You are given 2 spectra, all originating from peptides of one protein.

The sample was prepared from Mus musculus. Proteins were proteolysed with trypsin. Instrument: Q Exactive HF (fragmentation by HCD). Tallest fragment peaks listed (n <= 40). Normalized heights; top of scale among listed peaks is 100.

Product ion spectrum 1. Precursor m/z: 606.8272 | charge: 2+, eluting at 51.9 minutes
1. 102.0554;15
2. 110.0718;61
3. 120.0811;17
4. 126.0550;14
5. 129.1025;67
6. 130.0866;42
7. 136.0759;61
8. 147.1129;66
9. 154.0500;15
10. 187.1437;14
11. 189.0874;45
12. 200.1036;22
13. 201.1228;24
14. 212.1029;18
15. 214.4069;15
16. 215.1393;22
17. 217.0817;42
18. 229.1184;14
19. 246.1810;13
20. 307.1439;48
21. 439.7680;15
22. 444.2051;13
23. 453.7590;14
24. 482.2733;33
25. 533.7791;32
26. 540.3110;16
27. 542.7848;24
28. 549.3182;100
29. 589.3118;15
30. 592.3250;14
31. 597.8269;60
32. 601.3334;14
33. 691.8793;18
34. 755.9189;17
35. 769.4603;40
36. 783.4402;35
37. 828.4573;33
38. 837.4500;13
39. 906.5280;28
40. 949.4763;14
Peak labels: 147.11: y1; 307.14: y3; 444.21: y4; 549.32: y10++; 229.12: b2; 769.46: b7; 906.53: b8; 453.76: b8++; 482.27: b9++; 533.78: b10++; 129.10: y1-H2O; 130.09: y1-NH3; 540.31: y10-H2O++; 201.12: a2; 597.83: p-H2O++; 110.07: Imm-H
Ranked matches: {"DLRIISAHGCK": "strong"}

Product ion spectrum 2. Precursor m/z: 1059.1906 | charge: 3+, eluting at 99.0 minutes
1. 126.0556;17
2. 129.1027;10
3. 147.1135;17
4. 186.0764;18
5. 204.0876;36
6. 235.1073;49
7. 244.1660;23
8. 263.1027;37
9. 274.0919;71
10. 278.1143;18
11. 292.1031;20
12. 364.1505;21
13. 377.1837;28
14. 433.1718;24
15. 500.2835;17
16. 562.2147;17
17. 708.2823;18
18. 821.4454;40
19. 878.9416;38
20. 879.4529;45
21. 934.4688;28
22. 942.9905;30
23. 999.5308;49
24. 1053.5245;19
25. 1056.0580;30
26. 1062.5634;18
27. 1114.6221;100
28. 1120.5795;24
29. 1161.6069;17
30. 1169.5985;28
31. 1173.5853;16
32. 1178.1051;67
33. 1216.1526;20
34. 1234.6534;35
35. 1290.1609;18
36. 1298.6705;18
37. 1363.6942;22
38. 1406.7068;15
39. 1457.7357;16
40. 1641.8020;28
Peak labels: 147.11: y1; 500.28: y4; 1062.56: y9; 821.45: y14++; 878.94: y15++; 942.99: y16++; 999.53: y17++; 1056.06: y18++; 1120.58: y19++; 1178.11: y20++; 1234.65: y21++; 1298.67: y22++; 1406.71: y24++; 263.10: b2; 364.15: b3; 708.28: b6; 129.10: y1-H2O; 934.47: y16-NH3++; 1169.60: y20-NH3++; 1290.16: y22-NH3++; 433.17: b4-H2O; 562.21: b5-H2O; 235.11: a2; 1053.52: p-NH3+++
Ranked matches: {"DFTSEQIDEILQN[+0.9840]HTEIVFARTSPQQK": "strong"}

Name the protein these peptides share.
Sodium/potassium-transporting ATPase subunit alpha-3 (Atp1a3, Q6PIC6).

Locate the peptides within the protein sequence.
DLRIISAHGCK (192-202), DFTSEQIDEILQNHTEIVFARTSPQQK (662-688).

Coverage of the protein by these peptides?
The sequence coverage is 38 of 1013 residues, equal to 4%.